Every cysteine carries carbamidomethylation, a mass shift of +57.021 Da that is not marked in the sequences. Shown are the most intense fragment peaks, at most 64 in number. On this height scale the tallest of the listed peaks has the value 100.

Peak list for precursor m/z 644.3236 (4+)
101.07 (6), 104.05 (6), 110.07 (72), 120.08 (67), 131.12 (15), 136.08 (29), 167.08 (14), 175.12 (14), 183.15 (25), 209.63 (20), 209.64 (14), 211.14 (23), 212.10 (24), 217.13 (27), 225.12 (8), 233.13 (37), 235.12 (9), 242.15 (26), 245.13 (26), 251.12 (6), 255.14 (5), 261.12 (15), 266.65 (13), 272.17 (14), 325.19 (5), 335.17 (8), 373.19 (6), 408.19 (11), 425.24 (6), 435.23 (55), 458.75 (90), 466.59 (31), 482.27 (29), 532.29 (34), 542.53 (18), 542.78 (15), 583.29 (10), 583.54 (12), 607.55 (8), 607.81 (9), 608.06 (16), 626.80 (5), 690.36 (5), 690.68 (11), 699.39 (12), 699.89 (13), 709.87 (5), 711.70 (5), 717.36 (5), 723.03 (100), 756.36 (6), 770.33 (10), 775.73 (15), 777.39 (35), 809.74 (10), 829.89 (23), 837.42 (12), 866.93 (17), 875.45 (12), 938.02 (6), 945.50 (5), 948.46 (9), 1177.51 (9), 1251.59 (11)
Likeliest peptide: FPYPSFHWDPIRDPLRDPYR, probability 0.90
Modified residues: none; Chemical formula: C123H168N32O30; Calculated monoisotopic mass: 2573.2604 Da; Error: +1.9 ppm; Matched intensity: 71%; Protein match: Autism susceptibility gene 2 protein (AUTS2, Q8WXX7); Species: Homo sapiens; Observed mass: 2573.265 Da
Fragment ions: 110.07 imm H, 120.08 imm F, 136.08 imm Y, 175.12 y1, 183.15 int(PI-28), 211.14 int(PI), 217.13 a2, 233.13 int(PY-28), 245.13 b2, 261.12 int(PY), 408.19 b3, 435.23 y3, 458.75 y7^2, 466.59 y11^3, 482.27 int(DPIR), 542.53 y17^4, 542.78 y17^4 isotope, 583.29 y18^4, 583.54 y18^4 isotope, 607.55 y19^4, 607.81 y19^4 isotope, 608.06 y19^4 2nd isotope, 690.68 y16^3, 699.39 y11^2, 699.89 y11^2 isotope, 723.03 y17^3, 770.33 int(PSFHWD), 777.39 y18^3, 809.74 y19^3, 829.89 b13^2, 1177.51 b9

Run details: The sample comes from Homo sapiens. Recorded for this sample: strain: U2OS; material: cells; extract: SUMO-modified peptides enriched; method: Q Exactive HF, fractionated; fraction: fraction 6. The peptides result from digestion with trypsin. Fragmentation was done with HCD.